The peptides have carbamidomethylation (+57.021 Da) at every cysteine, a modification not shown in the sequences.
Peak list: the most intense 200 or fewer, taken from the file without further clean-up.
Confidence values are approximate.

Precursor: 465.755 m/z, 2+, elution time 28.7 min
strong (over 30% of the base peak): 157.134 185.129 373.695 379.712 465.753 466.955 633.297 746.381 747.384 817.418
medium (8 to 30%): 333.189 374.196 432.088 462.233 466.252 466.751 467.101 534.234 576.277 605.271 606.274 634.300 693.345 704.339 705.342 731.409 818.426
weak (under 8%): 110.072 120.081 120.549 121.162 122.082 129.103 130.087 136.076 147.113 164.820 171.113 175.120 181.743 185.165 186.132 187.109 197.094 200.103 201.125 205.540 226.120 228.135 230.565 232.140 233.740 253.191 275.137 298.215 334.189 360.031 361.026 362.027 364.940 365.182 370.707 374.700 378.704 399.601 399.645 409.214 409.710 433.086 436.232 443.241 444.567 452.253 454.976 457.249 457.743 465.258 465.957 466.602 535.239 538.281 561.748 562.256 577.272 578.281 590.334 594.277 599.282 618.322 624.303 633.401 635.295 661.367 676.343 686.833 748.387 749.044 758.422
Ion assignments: 157.134 [a2], 171.113 [internal LG], 175.120 [y1], 185.129 [b2], 186.132 [b2 isotope], 232.140 [y2], 298.215 [b3], 333.189 [y3], 334.189 [y3 isotope], 365.182 [y7-NH3^2], 373.695 [y7^2], 374.196 [y7^2 isotope], 374.700 [y7^2 2nd isotope], 409.214 [y8^2], 452.253 [b5-NH3], 462.233 [y4], 465.753 [prec^2], 466.252 [prec^2 isotope], 466.751 [prec^2 2nd isotope], 576.277 [y5], 633.297 [y6], 634.300 [y6 isotope], 746.381 [y7], 747.384 [y7 isotope], 748.387 [y7 2nd isotope], 817.418 [y8], 818.426 [y8 isotope]
Suggested sequence: LALGNETGR
Probability correct: 99%
Mods: none; Elemental formula: C38H67N13O14; Calculated mass: 929.4930 Da; Intensity explained: 59%; Species: Homo sapiens; Order not shown by the fragments: none

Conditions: Taxonomy: Homo sapiens. The method of fragmentation was HCD.